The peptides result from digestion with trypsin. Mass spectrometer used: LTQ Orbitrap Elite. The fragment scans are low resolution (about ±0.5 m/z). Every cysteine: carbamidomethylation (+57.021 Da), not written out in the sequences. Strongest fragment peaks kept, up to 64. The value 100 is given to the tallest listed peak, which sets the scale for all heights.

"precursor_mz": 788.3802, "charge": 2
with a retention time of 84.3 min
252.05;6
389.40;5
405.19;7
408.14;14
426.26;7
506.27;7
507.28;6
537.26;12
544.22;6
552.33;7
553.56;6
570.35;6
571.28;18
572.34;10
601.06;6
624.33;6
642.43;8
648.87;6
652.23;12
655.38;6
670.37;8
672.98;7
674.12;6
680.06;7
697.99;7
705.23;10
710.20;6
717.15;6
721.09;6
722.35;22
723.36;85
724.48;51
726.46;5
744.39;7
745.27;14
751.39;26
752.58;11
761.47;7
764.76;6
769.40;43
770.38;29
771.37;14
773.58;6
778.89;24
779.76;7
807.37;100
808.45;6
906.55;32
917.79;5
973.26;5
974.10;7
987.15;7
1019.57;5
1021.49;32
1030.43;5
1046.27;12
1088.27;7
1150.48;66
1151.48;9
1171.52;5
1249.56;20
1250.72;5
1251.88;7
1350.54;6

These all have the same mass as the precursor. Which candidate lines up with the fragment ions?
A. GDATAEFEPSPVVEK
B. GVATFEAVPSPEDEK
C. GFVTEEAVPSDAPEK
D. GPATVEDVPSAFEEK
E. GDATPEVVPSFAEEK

D = GPATVEDVPSAFEEK. Looking at matched b and y ions, we get 1 for A, 2 for B, 2 for C, 13 for D and 8 for E.

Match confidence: 0.98
Matched peaks:
405.19	y3
408.14	b5-H2O
426.26	b5
537.26	b6-H2O
552.33	y4
652.23	b7-H2O
670.37	b7
710.20	y6
751.39	b8-H2O
752.58	b8-H2O 13C
769.40	b8
807.37	y7
808.45	y7 13C
906.55	y8
1021.49	y9
1150.48	y10
1151.48	y10 13C
1171.52	b12
1249.56	y11
1250.72	y11 13C